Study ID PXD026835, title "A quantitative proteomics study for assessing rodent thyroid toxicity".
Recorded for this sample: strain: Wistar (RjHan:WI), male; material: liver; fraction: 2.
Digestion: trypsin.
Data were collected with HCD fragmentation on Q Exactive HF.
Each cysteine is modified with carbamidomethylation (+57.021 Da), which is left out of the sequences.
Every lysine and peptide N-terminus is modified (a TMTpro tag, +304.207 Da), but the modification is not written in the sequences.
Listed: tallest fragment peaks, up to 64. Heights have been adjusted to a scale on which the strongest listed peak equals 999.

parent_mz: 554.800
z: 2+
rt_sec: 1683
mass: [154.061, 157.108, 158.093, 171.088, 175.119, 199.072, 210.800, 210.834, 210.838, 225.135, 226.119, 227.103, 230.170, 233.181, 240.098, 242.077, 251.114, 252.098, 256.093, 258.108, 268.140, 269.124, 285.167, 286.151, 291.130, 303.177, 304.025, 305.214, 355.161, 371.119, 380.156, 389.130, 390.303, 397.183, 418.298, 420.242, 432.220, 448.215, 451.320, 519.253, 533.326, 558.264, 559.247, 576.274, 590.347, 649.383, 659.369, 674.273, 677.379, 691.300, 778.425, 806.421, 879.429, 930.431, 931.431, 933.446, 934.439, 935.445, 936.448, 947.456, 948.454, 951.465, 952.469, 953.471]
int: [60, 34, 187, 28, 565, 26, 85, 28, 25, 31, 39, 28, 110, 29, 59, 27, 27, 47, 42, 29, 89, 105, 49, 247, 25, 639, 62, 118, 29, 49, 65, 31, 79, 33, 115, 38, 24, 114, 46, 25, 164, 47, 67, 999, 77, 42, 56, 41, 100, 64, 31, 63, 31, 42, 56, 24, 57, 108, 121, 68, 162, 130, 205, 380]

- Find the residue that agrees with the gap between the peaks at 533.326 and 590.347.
  Gap of 57.021 observed, consistent with residue mass 57.021 for glycine (G).

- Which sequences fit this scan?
  IDGSEQR
Match probability: 0.99

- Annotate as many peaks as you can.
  {"157.11": "y1-H2O", "158.09": "y1-NH3", "175.12": "y1", "240.10": "int. EQ-H2O", "258.11": "int. EQ", "285.17": "y2-H2O", "286.15": "y2-NH3", "303.18": "y2", "305.21": "whole tag", "389.13": "int. DGSE", "390.30": "a1", "418.30": "b1", "432.22": "y3", "519.25": "y4", "533.33": "b2", "558.26": "y5-H2O", "559.25": "y5-NH3", "576.27": "y5", "590.35": "b3", "649.38": "a4", "659.37": "b4-H2O", "674.27": "y6-NH3", "677.38": "b4", "691.30": "y6", "778.43": "a5", "806.42": "b5"}

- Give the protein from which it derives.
  Ig kappa chain C region, A allele (P01836), residues 42 to 48.

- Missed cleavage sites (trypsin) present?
  Zero.

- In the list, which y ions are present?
  y1, y2, y3, y4, y5 and y6.

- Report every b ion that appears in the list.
  b1, b2, b3, b4 and b5.